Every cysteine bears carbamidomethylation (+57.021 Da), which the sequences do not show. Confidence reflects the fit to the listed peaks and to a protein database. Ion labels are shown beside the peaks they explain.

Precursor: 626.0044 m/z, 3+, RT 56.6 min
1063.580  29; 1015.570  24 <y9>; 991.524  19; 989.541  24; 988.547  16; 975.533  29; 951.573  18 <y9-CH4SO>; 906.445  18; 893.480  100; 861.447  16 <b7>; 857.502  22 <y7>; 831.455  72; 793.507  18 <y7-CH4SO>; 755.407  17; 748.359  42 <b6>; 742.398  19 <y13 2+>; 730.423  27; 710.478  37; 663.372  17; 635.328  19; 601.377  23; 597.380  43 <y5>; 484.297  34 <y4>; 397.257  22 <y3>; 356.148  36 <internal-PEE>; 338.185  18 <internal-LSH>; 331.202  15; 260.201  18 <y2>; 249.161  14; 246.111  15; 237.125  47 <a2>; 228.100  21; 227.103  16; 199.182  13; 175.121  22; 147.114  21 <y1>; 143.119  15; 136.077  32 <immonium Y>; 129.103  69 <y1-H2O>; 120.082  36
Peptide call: TYKPEEISAM(ox)ILSHLK
Confidence: 99%
Molecular formula: C84H138N20O26S; Calculated mass: 1874.9812 Da; Precursor error: +5.4 ppm; Bonds covered: 9 of 15; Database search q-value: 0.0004

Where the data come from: Cleavage enzyme: trypsin. Setup: Orbitrap Fusion Lumos, HCD.